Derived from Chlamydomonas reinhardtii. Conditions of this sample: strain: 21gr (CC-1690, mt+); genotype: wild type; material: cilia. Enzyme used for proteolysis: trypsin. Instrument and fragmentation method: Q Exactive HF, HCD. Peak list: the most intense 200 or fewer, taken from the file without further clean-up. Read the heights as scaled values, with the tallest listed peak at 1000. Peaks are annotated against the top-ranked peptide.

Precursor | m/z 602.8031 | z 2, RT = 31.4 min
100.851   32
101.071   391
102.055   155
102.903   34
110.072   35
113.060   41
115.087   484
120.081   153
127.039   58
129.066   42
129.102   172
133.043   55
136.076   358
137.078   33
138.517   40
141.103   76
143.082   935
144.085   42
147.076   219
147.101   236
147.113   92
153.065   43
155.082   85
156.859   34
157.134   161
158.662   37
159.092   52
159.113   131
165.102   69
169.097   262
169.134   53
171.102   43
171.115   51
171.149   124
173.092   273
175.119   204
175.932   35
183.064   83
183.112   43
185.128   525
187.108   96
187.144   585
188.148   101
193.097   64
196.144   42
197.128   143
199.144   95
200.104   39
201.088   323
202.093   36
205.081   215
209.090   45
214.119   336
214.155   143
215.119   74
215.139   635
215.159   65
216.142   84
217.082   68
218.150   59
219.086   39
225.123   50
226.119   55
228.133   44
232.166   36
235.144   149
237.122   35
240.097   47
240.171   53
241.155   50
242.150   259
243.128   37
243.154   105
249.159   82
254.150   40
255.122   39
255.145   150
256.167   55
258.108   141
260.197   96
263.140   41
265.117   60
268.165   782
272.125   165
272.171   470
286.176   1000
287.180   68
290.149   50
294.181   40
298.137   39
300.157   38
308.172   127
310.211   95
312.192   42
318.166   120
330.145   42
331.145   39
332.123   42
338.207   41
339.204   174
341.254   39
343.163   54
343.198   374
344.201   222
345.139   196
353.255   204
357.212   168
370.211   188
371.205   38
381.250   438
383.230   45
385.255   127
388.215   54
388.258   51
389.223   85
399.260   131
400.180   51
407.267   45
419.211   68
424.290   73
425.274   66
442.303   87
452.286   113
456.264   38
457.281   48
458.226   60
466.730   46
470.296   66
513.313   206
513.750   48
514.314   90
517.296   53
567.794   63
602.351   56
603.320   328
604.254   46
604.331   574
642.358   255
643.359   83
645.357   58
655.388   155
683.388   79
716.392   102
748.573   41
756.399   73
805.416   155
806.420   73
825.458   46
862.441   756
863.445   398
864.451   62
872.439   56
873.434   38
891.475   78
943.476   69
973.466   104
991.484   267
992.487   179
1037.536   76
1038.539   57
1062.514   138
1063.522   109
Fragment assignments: y_1 = 175.119; y_2 = 272.171; y_3 = 385.255; y_4 = 513.313; y_5 = 642.358; y_6 = 805.416; y_7 = 862.441; y_8 = 991.484; y_9 = 1062.514; b_2 = 143.082; b_3 = 214.119; b_4 = 343.163; b_5 = 400.180; y_2-NH3 = 255.145; y_8-H2O = 973.466; a_2 = 115.087; int(AEG-H2O) = 240.097; int(AEG) = 258.108; int(AAE) = 272.125; int(QLP) = 339.204; immonium Q = 101.071; immonium E = 102.055; immonium Y = 136.076; immonium Y iso1 = 137.078; b_2 iso1 = 144.085; y_4 iso1 = 514.314; y_5 iso1 = 643.359; y_6 iso1 = 806.420; y_7 iso1 = 863.445; y_7 iso2 = 864.451; y_8 iso1 = 992.487; y_9 iso1 = 1063.522
Ranking:
1) AAAEGYEQLPR | 99%
Modifications: none
Monoisotopic mass: 1203.5884 Da
Explained intensity: 32%
Bonds covered: 9 of 10
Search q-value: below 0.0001
Protein match: Uncharacterized protein (CHLRE_09g387912v5, A0A2K3DDV8)
Protein's organism: Chlamydomonas reinhardtii
Measured neutral mass: 1203.592 Da
Order not shown by the fragments: none